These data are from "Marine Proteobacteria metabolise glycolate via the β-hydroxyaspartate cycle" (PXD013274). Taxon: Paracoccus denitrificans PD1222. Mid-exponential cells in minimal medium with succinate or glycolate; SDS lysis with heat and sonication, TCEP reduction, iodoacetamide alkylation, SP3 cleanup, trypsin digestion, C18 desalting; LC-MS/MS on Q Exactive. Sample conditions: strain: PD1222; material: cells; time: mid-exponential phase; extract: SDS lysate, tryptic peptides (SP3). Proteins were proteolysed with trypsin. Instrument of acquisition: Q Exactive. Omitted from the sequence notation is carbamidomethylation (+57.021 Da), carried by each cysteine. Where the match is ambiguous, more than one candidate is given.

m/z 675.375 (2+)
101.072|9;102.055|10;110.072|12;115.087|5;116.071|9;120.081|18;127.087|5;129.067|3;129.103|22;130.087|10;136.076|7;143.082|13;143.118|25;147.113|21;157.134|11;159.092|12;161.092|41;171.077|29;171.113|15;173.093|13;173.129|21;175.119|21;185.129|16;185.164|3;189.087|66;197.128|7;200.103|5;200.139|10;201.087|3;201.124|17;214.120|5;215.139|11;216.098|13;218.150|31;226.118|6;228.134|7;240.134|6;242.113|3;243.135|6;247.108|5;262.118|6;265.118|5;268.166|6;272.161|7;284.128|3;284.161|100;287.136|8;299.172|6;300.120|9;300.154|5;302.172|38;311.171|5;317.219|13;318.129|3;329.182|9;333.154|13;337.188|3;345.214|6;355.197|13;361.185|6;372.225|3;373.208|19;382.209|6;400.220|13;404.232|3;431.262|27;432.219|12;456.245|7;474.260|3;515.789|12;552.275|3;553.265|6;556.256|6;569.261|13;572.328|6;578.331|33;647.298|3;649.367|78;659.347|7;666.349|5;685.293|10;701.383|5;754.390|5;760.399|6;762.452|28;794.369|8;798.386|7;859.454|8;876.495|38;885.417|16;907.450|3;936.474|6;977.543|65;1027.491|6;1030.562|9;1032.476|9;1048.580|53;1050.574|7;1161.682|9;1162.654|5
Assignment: TSLATNIAFNVAK
Chance of being right: 99%
Calculated monoisotopic mass: 1348.7351 Da; Matched intensity: 72%; Backbone bonds with an ion: 11 of 12; Organism: Paracoccus denitrificans; Observed mass: 1348.735 Da; Order not shown by the fragments: T1-S2
Fragment ions:
m/z 284.161: b3-H2O
m/z 649.367: y6
m/z 189.087: b2
m/z 977.543: y9
m/z 1048.580: y10
m/z 161.092: a2
m/z 876.495: y8
m/z 302.172: b3
m/z 578.331: y5
m/z 218.150: y2
m/z 171.077: b2-H2O
m/z 762.452: y7
m/z 431.262: y4
m/z 143.118: int VA-CO
m/z 129.103: y1-H2O
m/z 147.113: y1
m/z 373.208: b4
m/z 120.081: imm F
m/z 201.124: y2-NH3
m/z 185.129: int LA
m/z 171.113: int VA
m/z 400.220: int LATN
m/z 333.154: int AFN
m/z 173.093: int AT
m/z 216.098: int TN
m/z 317.219: y3
m/z 355.197: b4-H2O
m/z 515.789: y10-H2O^2
m/z 157.134: int LA-CO
m/z 130.087: y1-NH3
m/z 200.139: y2-H2O
m/z 1030.562: y10-H2O
m/z 329.182: int TNI
m/z 287.136: int ATN
m/z 456.245: b5-H2O
m/z 272.161: int SLA
m/z 228.134: int NI
m/z 262.118: int FN
m/z 345.214: a4
m/z 299.172: int NIA
m/z 572.328: y11-H2O^2
m/z 361.185: int FNV
m/z 701.383: b7
m/z 311.171: int TNI-H2O
m/z 214.120: int NV
m/z 474.260: b5